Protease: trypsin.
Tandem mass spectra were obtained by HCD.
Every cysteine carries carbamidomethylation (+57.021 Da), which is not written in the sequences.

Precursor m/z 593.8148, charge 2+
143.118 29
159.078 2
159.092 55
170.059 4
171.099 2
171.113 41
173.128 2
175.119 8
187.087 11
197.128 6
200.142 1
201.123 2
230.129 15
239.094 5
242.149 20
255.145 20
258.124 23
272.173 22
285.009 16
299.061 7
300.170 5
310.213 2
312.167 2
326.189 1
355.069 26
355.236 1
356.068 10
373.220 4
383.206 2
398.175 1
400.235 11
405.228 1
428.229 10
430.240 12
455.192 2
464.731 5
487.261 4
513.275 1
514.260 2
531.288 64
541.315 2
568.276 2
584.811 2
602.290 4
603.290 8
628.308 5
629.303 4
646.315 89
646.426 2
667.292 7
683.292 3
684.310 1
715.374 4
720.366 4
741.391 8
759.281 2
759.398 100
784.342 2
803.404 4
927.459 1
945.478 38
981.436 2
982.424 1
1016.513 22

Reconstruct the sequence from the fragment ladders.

A neutral mass of 1185.615 Da follows from the precursor at m/z 593.8148 with charge 2+.

Start at 19.018 (water plus a proton) and follow the y series from the C-terminus:
y1 175.119: +156.101 = R
y2 272.173: +97.054 = P
y3 373.220: +101.047 = T
y4 430.240: +57.020 = G
y5 531.288: +101.048 = T
y6 646.315: +115.027 = D
y7 759.398: +113.083 = L/I
y8 945.478: +186.080 = W
y9 1016.513: +71.035 = A
What remains between the final y ion and the whole peptide (MH+)? 170.11 = maybe A + V, or G + L/I; order not shown

The b series is read from the N-terminus and starts from a proton (1.007):
b2 171.113: +170.106 = maybe A + V, or G + L/I; order not shown
b3 242.149: +71.036 = A
b4 428.229: +186.080 = W
b5 541.315: +113.086 = L/I

The steps fix {170.106}AWLDTGTPR, where a mass stands for residues that they leave open. I and L are not distinguished.

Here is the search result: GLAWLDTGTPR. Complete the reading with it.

The gap of 170.106 is GL, calculated 170.106.
Calculated mass 1185.614 Da; observed 1185.615 Da.

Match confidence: very high
What each peak is: 143.118 = a2, 159.078 = internal TG, 159.092 = Imm-W, 171.113 = b2, 175.119 = y1, 230.129 = internal AW-28, 242.149 = b3, 255.145 = y2-17, 258.124 = internal AW, 272.173 = y2, 300.170 = internal WL, 373.220 = y3, 400.235 = a4, 428.229 = b4, 430.240 = y4, 464.731 = y8-17^2, 513.275 = y5-18, 514.260 = y5-17, 531.288 = y5, 541.315 = b5, 584.811 = precursor-18^2, 628.308 = y6-18, 646.315 = y6, 741.391 = y7-18, 759.398 = y7, 945.478 = y8, 1016.513 = y9